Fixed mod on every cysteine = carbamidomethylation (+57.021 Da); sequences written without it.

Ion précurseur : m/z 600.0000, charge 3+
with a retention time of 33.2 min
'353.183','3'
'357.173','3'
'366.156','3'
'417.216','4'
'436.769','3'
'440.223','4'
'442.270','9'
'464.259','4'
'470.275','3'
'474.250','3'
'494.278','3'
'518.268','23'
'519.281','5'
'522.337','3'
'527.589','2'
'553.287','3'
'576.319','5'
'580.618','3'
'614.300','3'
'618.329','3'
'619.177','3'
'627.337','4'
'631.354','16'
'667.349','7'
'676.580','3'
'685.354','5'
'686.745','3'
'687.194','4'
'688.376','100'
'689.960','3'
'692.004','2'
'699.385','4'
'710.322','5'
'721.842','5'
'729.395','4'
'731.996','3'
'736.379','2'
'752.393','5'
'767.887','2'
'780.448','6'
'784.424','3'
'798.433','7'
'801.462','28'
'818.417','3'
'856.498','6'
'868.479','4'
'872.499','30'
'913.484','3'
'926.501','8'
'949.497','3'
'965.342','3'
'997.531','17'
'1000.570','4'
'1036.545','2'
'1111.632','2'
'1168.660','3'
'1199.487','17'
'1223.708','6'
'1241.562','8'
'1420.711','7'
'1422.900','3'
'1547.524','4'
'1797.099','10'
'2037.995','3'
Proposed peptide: GGIELSQLQAIGITNQR
Confidence: secure
PTMs: none
Formula: C76H132N24O26
Calculated monoisotopic mass: 1796.9745 Da
Backbone bonds with an ion: 9 of 16
Order not shown by the fragments: G1-E4, L5-Q7, N15-R17
Ion assignments:
'353.183','3' ?
'357.173','3' b4
'366.156','3' ?
'417.216','4' y3
'436.769','3' ?
'440.223','4' ?
'442.270','9' internal LSQL
'464.259','4' ?
'470.275','3' ?
'474.250','3' ?
'494.278','3' ?
'518.268','23' y4
'519.281','5' ?
'522.337','3' ?
'527.589','2' ?
'553.287','3' ?
'576.319','5' ?
'580.618','3' ?
'614.300','3' ?
'618.329','3' ?
'619.177','3' ?
'627.337','4' ?
'631.354','16' y5
'667.349','7' b7-H2O
'676.580','3' ?
'685.354','5' b7
'686.745','3' ?
'687.194','4' ?
'688.376','100' y6
'689.960','3' ?
'692.004','2' ?
'699.385','4' ?
'710.322','5' ?
'721.842','5' ?
'729.395','4' ?
'731.996','3' ?
'736.379','2' ?
'752.393','5' ?
'767.887','2' ?
'780.448','6' ?
'784.424','3' y7-NH3
'798.433','7' b8
'801.462','28' y7
'818.417','3' ?
'856.498','6' ?
'868.479','4' ?
'872.499','30' y8
'913.484','3' ?
'926.501','8' b9
'949.497','3' ?
'965.342','3' ?
'997.531','17' b10
'1000.570','4' y9
'1036.545','2' ?
'1111.632','2' ?
'1168.660','3' ?
'1199.487','17' ?
'1223.708','6' y11-H2O
'1241.562','8' ?
'1420.711','7' ?
'1422.900','3' ?
'1547.524','4' ?
'1797.099','10' ?
'2037.995','3' ?

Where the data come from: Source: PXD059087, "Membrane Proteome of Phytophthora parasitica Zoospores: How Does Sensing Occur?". This one is from Phytophthora nicotianae. Sample details: material: zoospore flagella membrane fraction; time: zoospore stage; medium: V8 liquid medium, then 2% water agar for 7 days, zoospores released in water; extract: membrane-enriched (Mem-PER), SDS-PAGE gel band in-gel tryptic digest. Enzyme: trypsin. The data come from timsTOF Pro.